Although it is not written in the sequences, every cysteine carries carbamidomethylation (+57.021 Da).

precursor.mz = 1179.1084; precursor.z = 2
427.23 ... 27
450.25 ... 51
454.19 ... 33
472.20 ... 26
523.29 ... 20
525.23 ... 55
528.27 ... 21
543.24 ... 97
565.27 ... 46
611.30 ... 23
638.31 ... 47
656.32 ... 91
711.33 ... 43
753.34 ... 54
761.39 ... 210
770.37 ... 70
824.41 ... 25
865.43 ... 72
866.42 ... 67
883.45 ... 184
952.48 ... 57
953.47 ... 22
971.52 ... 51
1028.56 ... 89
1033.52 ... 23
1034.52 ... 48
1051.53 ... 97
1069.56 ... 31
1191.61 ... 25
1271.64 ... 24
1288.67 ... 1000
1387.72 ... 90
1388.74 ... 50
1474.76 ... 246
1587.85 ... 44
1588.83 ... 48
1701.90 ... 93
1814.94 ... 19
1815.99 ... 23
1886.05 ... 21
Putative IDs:
1) EDVQALNISVPYGPIPVDFQR	firm
Mods: none
Elemental formula: C107H165N27O33
Mass error: -1.7 ppm
Order taken from the database: E1-Q4, P14-I15, P16-V17, F19-R21
Ions assigned:
427.23	int. QALN
450.25	y3
454.19	b4-H2O
472.20	b4
525.23	b5-H2O
543.24	b5
565.27	y4
638.31	b6-H2O
656.32	b6
753.34	b7-NH3
761.39	y6
770.37	b7
865.43	b8-H2O
866.42	b8-NH3
883.45	b8
952.48	b9-H2O
953.47	b9-NH3
971.52	y8
1028.56	y9
1051.53	b10-H2O
1069.56	b10
1191.61	y10
1271.64	y11-NH3
1288.67	y11
1387.72	y12
1474.76	y13
1587.85	y14
1701.90	y15
1886.05	y17

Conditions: The sample: run type: standard. The technique used to fragment the peptides was HCD. These are synthetic peptides, not a digest.